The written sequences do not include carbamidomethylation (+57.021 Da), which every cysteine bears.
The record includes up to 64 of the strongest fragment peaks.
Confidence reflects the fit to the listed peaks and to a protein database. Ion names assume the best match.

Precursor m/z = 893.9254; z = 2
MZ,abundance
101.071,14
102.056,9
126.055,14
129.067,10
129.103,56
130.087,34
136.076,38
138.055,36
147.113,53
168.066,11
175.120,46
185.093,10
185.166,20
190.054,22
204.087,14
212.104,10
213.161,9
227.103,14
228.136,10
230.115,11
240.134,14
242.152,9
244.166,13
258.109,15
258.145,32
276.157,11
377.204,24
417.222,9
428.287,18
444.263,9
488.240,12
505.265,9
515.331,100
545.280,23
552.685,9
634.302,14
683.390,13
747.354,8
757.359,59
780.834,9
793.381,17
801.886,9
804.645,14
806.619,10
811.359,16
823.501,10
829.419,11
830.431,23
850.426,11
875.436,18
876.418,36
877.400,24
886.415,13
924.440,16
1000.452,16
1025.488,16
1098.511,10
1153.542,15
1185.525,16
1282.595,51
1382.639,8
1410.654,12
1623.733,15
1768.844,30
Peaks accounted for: 147.11 (y1) | 276.16 (y2) | 377.20 (y3) | 505.27 (y4) | 634.30 (y5) | 801.89 (y13^2) | 185.09 (b2) | 811.36 (b7) | 924.44 (b8) | 1025.49 (b9) | 1153.54 (b10) | 1282.60 (b11) | 1410.65 (b12) | 129.10 (y1-H2O) | 130.09 (y1-NH3) | 258.15 (y2-H2O) | 488.24 (y4-NH3) | 793.38 (y13-NH3^2) | 747.35 (b13-H2O^2) | 1623.73 (b14-NH3) | 101.07 (imm(Q)) | 102.06 (imm(E))
Top hit: [Acetyl]-AAPEERDLTQEQTEK
How sure: 99%
Molecular formula: C73H119N21O31; Monoisotopic mass: 1785.8381 Da; Error: -1.0 ppm; Matched intensity: 36%; Backbone bonds with an ion: 9 of 14; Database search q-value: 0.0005; From protein: FAS-associated factor 2 (FAF2, Q96CS3); Protein's organism: Homo sapiens; Residues the ladder does not order: A1-A2, P3-D7

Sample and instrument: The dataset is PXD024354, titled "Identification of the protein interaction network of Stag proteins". The sample was taken from Homo sapiens. Conditions of this sample: strain: HCT116 RAD21-mAID-mClover OsTIR1; material: chromatin-bound protein immunoprecipitate. Protease: trypsin. Note that the instrument was Q Exactive. Note that fragments of known charge are reported as if singly charged.